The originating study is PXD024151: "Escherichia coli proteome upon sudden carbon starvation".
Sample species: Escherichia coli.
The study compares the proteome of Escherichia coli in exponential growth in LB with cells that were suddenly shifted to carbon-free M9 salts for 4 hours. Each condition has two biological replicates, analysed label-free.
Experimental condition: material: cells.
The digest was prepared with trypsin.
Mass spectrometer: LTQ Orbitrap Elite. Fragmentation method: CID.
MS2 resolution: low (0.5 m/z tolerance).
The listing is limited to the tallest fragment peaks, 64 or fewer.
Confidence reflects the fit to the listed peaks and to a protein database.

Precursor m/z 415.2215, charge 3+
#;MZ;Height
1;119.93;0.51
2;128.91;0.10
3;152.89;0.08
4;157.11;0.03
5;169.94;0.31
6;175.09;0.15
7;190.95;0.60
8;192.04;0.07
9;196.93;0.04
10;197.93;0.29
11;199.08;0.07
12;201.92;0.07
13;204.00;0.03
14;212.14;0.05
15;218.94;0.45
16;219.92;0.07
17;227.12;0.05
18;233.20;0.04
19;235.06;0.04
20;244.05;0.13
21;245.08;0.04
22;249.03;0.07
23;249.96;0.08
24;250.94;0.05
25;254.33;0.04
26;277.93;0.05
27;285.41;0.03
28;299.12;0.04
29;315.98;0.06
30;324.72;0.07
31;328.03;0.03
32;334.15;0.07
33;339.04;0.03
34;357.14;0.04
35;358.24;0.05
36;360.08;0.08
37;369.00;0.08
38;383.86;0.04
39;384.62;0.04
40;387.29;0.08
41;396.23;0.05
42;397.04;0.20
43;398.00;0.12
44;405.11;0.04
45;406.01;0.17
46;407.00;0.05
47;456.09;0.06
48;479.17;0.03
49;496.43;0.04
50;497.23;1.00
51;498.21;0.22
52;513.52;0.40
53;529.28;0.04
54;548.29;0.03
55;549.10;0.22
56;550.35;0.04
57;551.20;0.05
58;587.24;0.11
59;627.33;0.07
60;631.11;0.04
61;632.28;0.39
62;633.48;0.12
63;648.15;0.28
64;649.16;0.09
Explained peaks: 244.05: y2 +PK | 497.23: y4 +PR | 513.52: y9²⁺ | 218.94: b2 +FA | 334.15: b3 +D | 648.15: b6 +EQG | 190.95: a2 | 549.10: b10²⁺ or y10²⁺ | 119.93: Imm-F | 498.21: y4+i | 649.16: b6+i
Likeliest peptide: FADEQGVPRPK
Reliability: high, 99%
Formula: C55H86N16O17
Monoisotopic mass: 1242.6357 Da
Explained intensity: 49%
Bonds covered: 5 of 10
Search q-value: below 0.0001
Protein's organism: Escherichia coli
Residues the ladder does not order: F1-A2, E4-G6, P8-R9, P10-K11